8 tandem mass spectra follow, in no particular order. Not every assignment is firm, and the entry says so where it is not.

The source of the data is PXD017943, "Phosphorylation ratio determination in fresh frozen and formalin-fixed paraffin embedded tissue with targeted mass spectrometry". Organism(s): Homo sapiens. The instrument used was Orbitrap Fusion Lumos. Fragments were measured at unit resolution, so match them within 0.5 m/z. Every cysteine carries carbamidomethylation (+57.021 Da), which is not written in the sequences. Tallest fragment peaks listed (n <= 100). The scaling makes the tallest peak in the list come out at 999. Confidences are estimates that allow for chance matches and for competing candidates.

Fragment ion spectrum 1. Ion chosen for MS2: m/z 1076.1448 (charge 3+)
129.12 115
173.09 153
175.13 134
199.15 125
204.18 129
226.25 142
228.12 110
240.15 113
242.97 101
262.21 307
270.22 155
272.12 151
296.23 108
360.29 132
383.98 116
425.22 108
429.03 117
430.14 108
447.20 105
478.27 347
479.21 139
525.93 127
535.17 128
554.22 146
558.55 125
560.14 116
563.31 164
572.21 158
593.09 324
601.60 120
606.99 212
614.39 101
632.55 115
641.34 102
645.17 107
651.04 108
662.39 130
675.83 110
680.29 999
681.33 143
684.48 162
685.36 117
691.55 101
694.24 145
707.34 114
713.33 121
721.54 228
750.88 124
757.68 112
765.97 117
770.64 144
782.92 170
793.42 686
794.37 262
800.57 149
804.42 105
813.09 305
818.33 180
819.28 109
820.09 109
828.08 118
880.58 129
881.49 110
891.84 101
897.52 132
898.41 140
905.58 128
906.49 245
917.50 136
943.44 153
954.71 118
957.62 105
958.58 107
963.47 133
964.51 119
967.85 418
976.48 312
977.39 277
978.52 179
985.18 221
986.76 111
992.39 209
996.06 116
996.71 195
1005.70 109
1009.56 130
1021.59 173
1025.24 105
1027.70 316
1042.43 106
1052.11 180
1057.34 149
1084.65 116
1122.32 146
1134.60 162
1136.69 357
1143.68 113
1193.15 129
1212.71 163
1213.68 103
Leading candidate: RLS[Phospho]TSSVSSTGSSSLLEDSEDDLLSDSESR
Confidence: unlikely
Other candidates: RLSTSS[Phospho]VSSTGSSSLLEDSEDDLLSDSESR (unlikely); RLSTS[Phospho]SVSSTGSSSLLEDSEDDLLSDSESR (unlikely); RLSTSSVS[Phospho]STGSSSLLEDSEDDLLSDSESR (unlikely)
The peaks do not settle the modification site.
Precursor neutral mass: 3225.413 Da
Annotated peaks for the first candidate: a1 at 129.12; y1 at 175.13; y2 at 262.21; b2 at 270.22; y4 at 478.27; y4 isotope at 479.21; b6-H3PO4 at 614.39; y6 at 680.29; y6 isotope at 681.33; y7 at 793.42; b17++ at 880.58; b8 at 898.41; y8 at 906.49; y9 at 1021.59; y19++ at 1042.43; y10 at 1136.69

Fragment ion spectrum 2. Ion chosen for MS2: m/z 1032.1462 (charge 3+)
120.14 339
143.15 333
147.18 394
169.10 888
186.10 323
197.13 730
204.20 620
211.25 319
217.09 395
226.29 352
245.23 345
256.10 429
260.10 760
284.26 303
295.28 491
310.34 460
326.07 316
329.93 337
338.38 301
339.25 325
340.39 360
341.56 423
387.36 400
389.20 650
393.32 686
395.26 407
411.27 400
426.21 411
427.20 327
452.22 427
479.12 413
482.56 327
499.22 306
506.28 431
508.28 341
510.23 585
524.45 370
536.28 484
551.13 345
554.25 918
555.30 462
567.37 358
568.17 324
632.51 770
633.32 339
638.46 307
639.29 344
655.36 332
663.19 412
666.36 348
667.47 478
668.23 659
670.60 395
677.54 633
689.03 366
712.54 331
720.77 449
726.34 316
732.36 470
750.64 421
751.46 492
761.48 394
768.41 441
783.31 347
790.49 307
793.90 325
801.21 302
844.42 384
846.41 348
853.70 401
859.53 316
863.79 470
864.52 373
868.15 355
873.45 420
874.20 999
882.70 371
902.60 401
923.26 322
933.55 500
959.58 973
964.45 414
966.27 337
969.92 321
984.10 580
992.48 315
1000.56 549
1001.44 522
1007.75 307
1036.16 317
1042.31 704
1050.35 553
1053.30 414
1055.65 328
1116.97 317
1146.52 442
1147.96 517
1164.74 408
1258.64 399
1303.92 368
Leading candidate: EDLPVITIDPAS[Phospho]PQSPES[Phospho]VDLVNEELK
Confidence: possible
Other candidates: EDLPVITIDPASPQS[Phospho]PES[Phospho]VDLVNEELK (unlikely); EDLPVITIDPAS[Phospho]PQS[Phospho]PESVDLVNEELK (unlikely)
The peaks do not settle the modification site.
Protein match: Sodium/hydrogen exchanger 1 (SLC9A1, P19634) | Location: 712-738 | Precursor neutral mass: 3093.417 Da
Annotated peaks for the first candidate: y1 at 147.18; a2 at 217.09; b2 at 245.23; y2 at 260.10; y3 at 389.20; b5 at 554.25; y5 at 632.51; y5 isotope at 633.32; b6 at 667.47; b7 at 768.41; y7 at 844.42; y15++ at 882.70; y8 at 959.58; y16++ at 966.27; y18++ at 1050.35

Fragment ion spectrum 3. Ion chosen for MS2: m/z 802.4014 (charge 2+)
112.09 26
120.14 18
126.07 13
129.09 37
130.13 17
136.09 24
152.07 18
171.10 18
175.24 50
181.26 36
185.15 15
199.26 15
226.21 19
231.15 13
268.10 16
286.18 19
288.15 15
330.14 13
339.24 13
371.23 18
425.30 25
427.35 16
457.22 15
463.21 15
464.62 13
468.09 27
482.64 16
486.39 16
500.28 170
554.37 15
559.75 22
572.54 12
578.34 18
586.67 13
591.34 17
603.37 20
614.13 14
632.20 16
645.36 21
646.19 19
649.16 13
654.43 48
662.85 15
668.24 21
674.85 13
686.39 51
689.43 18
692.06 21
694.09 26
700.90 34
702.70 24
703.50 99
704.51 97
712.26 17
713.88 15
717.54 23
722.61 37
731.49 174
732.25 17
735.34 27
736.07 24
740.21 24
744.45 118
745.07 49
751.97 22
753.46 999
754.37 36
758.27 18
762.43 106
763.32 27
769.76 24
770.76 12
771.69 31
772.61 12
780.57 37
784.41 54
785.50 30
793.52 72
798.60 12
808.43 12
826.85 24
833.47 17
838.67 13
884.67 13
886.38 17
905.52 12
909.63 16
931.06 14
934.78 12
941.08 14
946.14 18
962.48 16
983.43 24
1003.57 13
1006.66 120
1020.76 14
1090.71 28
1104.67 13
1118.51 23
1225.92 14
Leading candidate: TPSISPVRVS[Phospho]PNNR
Confidence: confident
Formula: C64H111N22O24P | Protein match: Catenin delta-2 (CTNND2, Q9UQB3) | Location: 1056-1069 | Precursor neutral mass: 1602.788 Da
Annotated peaks: y1 at 175.24; b2-H2O at 181.26; y4 at 500.28; y9++ at 559.75; y10++ at 603.37; y6-H3PO4 at 668.24; y12++ at 703.50; y13++ at 751.97; precursor-H3PO4++ at 753.46; precursor-H2O++ at 793.52; b10-H3PO4 at 1006.66; y9 at 1118.51

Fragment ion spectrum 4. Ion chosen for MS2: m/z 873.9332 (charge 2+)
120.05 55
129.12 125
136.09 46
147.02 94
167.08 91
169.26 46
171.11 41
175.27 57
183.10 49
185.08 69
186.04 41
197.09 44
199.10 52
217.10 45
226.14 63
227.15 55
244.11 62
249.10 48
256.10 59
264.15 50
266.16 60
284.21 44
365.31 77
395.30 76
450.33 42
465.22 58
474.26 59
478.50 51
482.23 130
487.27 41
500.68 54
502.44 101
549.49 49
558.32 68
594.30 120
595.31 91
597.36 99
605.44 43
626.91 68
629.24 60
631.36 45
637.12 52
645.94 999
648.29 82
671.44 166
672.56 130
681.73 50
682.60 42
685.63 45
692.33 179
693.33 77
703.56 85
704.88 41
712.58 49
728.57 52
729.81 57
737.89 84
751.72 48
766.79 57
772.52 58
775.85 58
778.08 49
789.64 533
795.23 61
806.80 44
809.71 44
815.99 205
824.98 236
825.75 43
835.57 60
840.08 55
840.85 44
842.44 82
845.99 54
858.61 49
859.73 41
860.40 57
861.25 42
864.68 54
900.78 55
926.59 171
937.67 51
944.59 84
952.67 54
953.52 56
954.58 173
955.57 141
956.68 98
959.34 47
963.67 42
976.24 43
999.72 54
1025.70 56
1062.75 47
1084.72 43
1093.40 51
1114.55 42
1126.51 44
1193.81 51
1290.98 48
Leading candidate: SSS[Phospho]DPPAVHPPLPPLR
Confidence: possible
Other candidates: S[Phospho]SSDPPAVHPPLPPLR (unlikely); SS[Phospho]SDPPAVHPPLPPLR (unlikely)
The peaks do not settle the modification site.
Protein match: Arf-GAP with SH3 domain, ANK repeat and PH domain-containing protein 2 (ASAP2, O43150) | Location: 820-835 | Precursor neutral mass: 1745.852 Da
Annotated peaks for the first candidate: a2 at 147.02; b3-H3PO4 at 244.11; y4-NH3 at 465.22; y4 at 482.23; y5 at 595.31; y11++ at 597.36; y12++ at 645.94; y6 at 692.33; y6 isotope at 693.33; y13++ at 703.56; b15-H3PO4++ or y14-H3PO4++ at 737.89; y7 at 789.64; precursor-H3PO4++ at 824.98; b9-H3PO4 at 860.40; y8 at 926.59

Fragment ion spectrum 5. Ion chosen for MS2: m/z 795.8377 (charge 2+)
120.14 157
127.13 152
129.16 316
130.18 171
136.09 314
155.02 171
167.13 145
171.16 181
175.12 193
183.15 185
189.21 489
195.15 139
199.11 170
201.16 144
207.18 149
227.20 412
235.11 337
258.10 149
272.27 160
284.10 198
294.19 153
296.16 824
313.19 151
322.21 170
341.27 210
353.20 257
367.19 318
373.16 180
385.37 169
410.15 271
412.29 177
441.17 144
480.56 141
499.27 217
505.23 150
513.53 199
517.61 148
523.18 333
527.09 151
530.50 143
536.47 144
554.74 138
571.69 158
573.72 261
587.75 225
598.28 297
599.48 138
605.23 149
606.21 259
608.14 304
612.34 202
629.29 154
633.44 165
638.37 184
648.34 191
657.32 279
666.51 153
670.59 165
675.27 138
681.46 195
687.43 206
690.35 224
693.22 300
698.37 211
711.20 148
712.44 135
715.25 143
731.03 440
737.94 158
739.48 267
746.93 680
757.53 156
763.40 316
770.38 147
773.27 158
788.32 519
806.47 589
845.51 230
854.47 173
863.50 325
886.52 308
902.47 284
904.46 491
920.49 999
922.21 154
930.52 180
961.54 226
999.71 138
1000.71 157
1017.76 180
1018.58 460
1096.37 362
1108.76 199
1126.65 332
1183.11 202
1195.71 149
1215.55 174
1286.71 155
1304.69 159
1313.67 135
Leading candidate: YASGSSAS[Phospho]LGGPESAVA
Confidence: unlikely
Other candidates: YASGS[Phospho]SASLGGPESAVA (unlikely); YASGSS[Phospho]ASLGGPESAVA (unlikely); YAS[Phospho]GSSASLGGPESAVA (unlikely)
The peaks do not settle the modification site.
Protein match: Plectin (PLEC, Q15149) | Location: 4668-4684 | Precursor neutral mass: 1589.661 Da
Annotated peaks for the first candidate: y2-H2O at 171.16; y2 at 189.21; a2 at 207.18; b2 at 235.11; a3 at 294.19; b3 at 322.21; b7-H2O at 606.21; y7-H2O at 612.34; y8 at 687.43; b8-H3PO4 at 693.22; precursor-H3PO4++ at 746.93; b8-H2O at 773.27; b9-H3PO4 at 806.47; b10-H3PO4 at 863.50; b9 at 904.46; b11-H3PO4 at 920.49; b10 at 961.54; b11 at 1018.58; b15-H3PO4 at 1304.69; b14-H2O at 1313.67

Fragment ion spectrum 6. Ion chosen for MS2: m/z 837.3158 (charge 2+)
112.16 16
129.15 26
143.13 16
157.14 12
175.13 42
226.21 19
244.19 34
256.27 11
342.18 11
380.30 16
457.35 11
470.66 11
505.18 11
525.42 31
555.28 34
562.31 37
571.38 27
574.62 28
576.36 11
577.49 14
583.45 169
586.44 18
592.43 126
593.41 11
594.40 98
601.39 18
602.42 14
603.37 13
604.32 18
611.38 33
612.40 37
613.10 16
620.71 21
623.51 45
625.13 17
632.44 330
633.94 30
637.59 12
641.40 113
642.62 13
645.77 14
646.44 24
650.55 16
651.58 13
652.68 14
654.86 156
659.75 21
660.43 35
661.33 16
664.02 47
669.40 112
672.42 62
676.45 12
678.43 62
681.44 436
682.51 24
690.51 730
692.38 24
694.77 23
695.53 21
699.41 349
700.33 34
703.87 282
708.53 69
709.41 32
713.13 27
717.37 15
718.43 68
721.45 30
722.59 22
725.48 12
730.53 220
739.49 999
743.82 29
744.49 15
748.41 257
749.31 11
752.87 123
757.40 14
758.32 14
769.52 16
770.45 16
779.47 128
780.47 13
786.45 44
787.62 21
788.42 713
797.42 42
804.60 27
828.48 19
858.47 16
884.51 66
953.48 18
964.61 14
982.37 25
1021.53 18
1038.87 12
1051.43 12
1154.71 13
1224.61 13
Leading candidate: VDGPRS[Phospho]PS[Phospho]YGRS[Phospho]R
Confidence: probable
Formula: C59H99N22O29P3 | Protein match: Serine/arginine-rich splicing factor 1 (SRSF1, Q07955) | Location: 194-206 | Precursor neutral mass: 1672.617 Da
Annotated peaks: y1 at 175.13; b5 at 525.42; y4 at 555.28; b6-H3PO4 at 594.40; y11-H3PO4++ at 681.44; b6 at 692.38; y5 at 718.43; y11++ at 730.53; precursor-H3PO4++ at 788.42; y7-H3PO4 at 884.51; y7 at 982.37

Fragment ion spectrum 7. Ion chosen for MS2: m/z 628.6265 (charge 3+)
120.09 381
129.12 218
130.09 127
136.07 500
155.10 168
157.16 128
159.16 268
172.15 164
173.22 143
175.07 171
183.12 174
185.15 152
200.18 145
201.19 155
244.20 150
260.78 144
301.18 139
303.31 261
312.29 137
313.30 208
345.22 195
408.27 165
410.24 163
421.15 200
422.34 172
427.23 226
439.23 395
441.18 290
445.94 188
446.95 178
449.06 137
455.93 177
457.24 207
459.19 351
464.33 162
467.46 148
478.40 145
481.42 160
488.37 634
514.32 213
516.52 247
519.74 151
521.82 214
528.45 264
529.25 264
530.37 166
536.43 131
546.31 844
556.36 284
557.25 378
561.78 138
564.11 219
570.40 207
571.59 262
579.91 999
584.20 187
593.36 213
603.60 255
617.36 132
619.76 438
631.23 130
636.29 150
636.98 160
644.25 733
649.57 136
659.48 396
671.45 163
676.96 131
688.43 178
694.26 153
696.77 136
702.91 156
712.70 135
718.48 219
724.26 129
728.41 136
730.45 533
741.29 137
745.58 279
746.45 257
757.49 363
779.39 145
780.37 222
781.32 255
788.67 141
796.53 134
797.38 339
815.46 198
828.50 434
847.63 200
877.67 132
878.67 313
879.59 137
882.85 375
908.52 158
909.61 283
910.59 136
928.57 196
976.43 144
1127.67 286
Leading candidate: WGPGSSVGSLQALSSS[Phospho]QR
Confidence: likely
Other candidates: WGPGSSVGSLQALSS[Phospho]SQR (unlikely)
The peaks do not settle the modification site.
Protein match: Nestin (NES, P48681) | Location: 1437-1454 | Precursor neutral mass: 1882.858 Da
Annotated peaks for the first candidate: immonium W at 159.16; y1 at 175.07; b2 at 244.20; y2 at 303.31; a3 at 313.30; b9++ at 408.27; y4-H3PO4 at 459.19; y5-H3PO4 at 546.31; y4 at 557.25; y5 at 644.25; y6-H3PO4 at 659.48; b7 at 671.45; b8 at 728.41; y7-H3PO4 at 730.45; y6 at 757.49; b9 at 815.46; y7 at 828.50; b10 at 928.57; b12 at 1127.67

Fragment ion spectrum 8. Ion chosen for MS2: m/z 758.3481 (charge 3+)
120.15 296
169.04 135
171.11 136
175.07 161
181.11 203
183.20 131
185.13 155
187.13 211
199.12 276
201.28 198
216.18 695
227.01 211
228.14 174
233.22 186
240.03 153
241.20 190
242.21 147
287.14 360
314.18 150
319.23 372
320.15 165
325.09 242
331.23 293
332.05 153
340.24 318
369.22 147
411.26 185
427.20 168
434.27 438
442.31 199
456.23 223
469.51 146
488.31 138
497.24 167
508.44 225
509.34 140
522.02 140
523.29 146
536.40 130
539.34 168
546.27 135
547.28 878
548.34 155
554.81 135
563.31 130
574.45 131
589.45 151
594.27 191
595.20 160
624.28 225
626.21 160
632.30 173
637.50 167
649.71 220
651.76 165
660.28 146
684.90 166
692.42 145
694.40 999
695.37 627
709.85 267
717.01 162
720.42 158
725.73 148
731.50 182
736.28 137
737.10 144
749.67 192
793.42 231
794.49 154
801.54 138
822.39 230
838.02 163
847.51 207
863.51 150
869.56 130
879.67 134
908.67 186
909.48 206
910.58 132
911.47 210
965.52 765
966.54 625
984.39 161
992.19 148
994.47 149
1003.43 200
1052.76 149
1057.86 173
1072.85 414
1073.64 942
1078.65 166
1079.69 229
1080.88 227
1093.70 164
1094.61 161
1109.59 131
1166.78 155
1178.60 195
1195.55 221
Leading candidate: SQAPLESSLDS[Phospho]LGDVFLDSGR
Confidence: possible
Other candidates: SQAPLESS[Phospho]LDSLGDVFLDSGR (unlikely); SQAPLES[Phospho]SLDSLGDVFLDSGR (unlikely)
The peaks do not settle the modification site.
Protein match: Nuclear mitotic apparatus protein 1 (NUMA1, Q14980) | Location: 1782-1802 | Precursor neutral mass: 2272.022 Da
Annotated peaks for the first candidate: immonium F at 120.15; b2-NH3 at 199.12; b2 at 216.18; b3 at 287.14; y3 at 319.23; y4 at 434.27; b5 at 497.24; y5 at 547.28; y5 isotope at 548.34; y6 at 694.40; y7 at 793.42; y7 isotope at 794.49; y9 at 965.52; y10 at 1078.65; y20++ at 1093.70; b11 at 1195.55